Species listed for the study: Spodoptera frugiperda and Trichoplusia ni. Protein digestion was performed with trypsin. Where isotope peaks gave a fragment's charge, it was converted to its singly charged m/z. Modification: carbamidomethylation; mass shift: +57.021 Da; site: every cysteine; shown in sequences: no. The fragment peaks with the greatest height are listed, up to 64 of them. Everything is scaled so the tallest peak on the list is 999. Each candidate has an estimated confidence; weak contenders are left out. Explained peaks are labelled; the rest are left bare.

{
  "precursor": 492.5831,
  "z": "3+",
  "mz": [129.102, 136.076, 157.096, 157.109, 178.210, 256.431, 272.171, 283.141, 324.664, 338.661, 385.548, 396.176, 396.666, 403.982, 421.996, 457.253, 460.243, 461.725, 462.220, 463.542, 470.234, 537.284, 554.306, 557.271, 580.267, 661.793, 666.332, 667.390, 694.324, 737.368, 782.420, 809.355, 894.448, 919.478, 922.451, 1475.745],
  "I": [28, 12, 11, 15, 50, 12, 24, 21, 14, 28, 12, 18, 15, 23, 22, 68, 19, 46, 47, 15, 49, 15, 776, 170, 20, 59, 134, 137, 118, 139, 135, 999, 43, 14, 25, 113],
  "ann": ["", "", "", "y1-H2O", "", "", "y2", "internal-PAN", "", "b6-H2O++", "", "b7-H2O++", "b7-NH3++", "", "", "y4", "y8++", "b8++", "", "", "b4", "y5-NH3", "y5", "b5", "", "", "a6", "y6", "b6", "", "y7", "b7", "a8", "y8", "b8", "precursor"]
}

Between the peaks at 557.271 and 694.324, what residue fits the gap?
For a gap of 137.053, the match is histidine (H), with residue mass 137.059.

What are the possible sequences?
#1 RPSESHDLPANPR, probability 99%

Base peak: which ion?
m/z 809.355 is labelled b7, which refers to the first 7 residues (RPSESHD), charge 1+.

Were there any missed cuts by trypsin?
The peptide contains none.